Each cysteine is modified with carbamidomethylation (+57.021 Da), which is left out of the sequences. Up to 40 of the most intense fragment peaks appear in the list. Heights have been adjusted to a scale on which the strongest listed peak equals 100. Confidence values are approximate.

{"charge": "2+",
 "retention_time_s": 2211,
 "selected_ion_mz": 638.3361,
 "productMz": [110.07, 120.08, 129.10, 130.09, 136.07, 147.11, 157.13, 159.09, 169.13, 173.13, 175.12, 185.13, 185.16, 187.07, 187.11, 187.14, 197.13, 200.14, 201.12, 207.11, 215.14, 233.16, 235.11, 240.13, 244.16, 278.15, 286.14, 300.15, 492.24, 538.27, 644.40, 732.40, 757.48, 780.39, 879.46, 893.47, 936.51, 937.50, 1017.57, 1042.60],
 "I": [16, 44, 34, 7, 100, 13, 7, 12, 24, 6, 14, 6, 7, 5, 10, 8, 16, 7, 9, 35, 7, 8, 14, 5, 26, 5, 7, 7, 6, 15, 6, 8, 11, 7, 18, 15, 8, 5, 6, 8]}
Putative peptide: ADPVILEPYMK (confidence 0.99)
Chemical formula: C59H94N12O17S | Monoisotopic mass: 1274.6581 Da | Mass error: -0.3 ppm | Matched intensity: 35% | Cleavages seen: 6 of 10 | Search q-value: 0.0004
Assignments: {"129.10": "y1-H2O", "130.09": "y1-NH3", "136.07": "Imm-Y", "147.11": "y1", "187.07": "b2", "278.15": "y2", "538.27": "y4", "780.39": "y6", "893.47": "y7"}

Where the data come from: The sample: organism: human gut metagenome; material: feces (ex vivo cultured gut microbiota). Digestion protease: trypsin. MS/MS on Orbitrap Exploris 480, fragmentation by HCD.